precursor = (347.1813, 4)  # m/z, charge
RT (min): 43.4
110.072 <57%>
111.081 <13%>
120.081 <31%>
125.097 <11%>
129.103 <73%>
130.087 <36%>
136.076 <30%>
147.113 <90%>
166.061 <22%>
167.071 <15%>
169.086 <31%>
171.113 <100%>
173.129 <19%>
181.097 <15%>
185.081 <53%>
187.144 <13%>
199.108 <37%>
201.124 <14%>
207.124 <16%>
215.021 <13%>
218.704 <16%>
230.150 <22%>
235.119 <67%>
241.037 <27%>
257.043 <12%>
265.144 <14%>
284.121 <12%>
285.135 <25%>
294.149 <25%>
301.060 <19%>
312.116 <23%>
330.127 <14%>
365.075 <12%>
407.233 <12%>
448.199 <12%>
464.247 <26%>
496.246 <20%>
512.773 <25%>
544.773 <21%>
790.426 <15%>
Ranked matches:
1. VPTPHFHYIM[Oxidation]K (high)
Mods: oxidation on M10
Formula: C66H96N16O15S
Precursor mass error: -0.1 ppm
Share of listed intensity explained: 45%
Bonds covered: 5 of 10
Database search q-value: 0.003
Order not fixed by the main ion series: V1-T3, H5-Y8
What each peak is:
mz,ion
147.113,y1
294.149,y2
407.233,y3
496.246,y7^2
544.773,y8^2
129.103,y1-H2O
130.087,y1-NH3
230.150,y2-CH4SO
790.426,y6-CH4SO
464.247,y7-CH4SO^2
512.773,y8-CH4SO^2
448.199,internal FHY
110.072,imm. H
120.081,imm. F
136.076,imm. Y

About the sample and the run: Species of origin: Homo sapiens. Conditions of this sample: strain: U2OS; material: cells; treatment: MG132 (proteasome inhibitor); dose: 10 µM; time: 4 h; medium: DMEM with 10% fetal bovine serum; extract: diGly (K-ε-GG) antibody enrichment; fraction: pool P2. The proteins were cleaved with trypsin. Fragmentation: HCD; instrument: Q Exactive.